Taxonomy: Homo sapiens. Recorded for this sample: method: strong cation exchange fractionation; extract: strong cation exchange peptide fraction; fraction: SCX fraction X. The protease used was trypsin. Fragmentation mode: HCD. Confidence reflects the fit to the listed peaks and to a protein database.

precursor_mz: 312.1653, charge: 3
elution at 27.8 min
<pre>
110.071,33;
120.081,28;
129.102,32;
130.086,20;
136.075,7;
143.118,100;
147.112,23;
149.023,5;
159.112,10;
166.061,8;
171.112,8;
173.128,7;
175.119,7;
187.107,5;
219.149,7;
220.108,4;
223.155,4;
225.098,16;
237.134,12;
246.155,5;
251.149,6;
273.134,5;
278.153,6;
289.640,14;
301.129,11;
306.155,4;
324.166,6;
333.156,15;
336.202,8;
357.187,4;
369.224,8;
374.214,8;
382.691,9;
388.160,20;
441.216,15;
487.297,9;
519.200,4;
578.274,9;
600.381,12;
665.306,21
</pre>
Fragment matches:
- 147.112: y1 +K
- 278.153: y2 +M
- 441.216: y3 +Y
- 578.274: y4 +H
- 289.640: y4^2
- 665.306: y5 +S
- 333.156: y5^2
- 382.691: y6^2 +V
- 171.112: b2 +GI
- 129.102: y1-H2O
- 130.086: y1-NH3
- 143.118: a2
- 159.112: int. VS-CO
- 187.107: int. VS
- 225.098: int. SH
- 273.134: int. HY-CO
- 301.129: int. HY
- 306.155: int. VSH-H2O
- 324.166: int. VSH
- 388.160: int. SHY
- 519.200: int. SHYM
- 110.071: immonium H
- 136.075: immonium Y
Plausible peptides: {"GIVSHYMK": 0.99}
Mods: none | Chemical formula: C42H67N11O11S | Monoisotopic mass: 933.4742 Da | Mass error: -0.2 ppm | Share of listed intensity explained: 73% | Cleavages seen: 6 of 7 | Protein match: Zinc finger protein 462 (ZNF462, Q96JM2) | Position in protein: 1781-1788 | Order not fixed by the main ion series: G1-I2